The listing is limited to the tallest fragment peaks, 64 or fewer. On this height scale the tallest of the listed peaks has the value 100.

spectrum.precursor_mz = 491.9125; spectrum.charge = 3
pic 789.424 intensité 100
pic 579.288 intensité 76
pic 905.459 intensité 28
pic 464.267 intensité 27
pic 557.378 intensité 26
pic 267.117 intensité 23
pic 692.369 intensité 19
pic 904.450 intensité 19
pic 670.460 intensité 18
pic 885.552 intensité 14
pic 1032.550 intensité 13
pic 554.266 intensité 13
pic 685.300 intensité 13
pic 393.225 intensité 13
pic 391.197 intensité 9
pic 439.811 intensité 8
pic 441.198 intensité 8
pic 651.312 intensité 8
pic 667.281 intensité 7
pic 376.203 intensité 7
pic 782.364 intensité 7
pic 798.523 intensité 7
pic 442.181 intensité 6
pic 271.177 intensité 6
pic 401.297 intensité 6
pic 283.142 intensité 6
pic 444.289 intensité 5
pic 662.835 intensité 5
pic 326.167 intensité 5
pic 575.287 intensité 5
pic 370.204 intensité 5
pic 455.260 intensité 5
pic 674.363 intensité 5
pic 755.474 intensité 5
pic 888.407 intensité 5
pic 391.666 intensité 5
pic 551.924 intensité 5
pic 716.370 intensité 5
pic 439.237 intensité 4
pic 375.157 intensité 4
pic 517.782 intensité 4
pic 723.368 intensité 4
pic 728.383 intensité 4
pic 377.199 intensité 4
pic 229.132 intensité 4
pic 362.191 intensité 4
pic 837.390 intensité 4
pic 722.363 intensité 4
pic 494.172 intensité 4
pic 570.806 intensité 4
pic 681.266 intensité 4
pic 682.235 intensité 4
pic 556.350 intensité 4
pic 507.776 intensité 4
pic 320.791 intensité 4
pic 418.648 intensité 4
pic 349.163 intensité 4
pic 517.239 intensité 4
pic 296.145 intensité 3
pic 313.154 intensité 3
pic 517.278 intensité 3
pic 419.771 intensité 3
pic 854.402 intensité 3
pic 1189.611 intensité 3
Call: MYFKDPLDAFAR, probability 99%
Mods: none | Elemental formula: C69H100N16O18S | Error: +2.3 ppm | Bond coverage: 7 of 11 | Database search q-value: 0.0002 | Protein: Arf-GAP with dual PH domain-containing protein 1 (ADAP1, O75689) | Location: 283-294 | Protein's organism: Homo sapiens | Specificity: one end was not made by the enzyme | Stretches of unproven order: M1-F3, F10-R12
Fragment assignments: y2-NH3 229.132, a2 267.117, y3-NH3 376.203, internal FKD 391.197, y3 393.225, internal YFK 439.237, internal DPLD 441.198, b3 442.181, y4 464.267, y9-H2O 2+ 507.776, y5 579.288, y11-H2O 2+ 662.835, b5-H2O 667.281, y6-H2O 674.363, b5 685.300, y6 692.369, b6 782.364, y7 789.424, y8 904.450, y9 1032.550

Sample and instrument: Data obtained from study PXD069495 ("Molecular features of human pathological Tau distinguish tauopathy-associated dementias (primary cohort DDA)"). Sample origin: Homo sapiens. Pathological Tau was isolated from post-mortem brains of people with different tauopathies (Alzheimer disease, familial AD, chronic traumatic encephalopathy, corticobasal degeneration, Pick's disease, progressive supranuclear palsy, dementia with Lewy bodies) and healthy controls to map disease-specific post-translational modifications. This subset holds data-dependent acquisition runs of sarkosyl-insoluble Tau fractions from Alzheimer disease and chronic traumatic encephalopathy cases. Sample conditions: material: cerebral cortex; clinical group: chronic traumatic encephalopathy; extract: sarkosyl-insoluble fraction. Digestion enzyme: trypsin. Acquisition instrument: timsTOF Pro.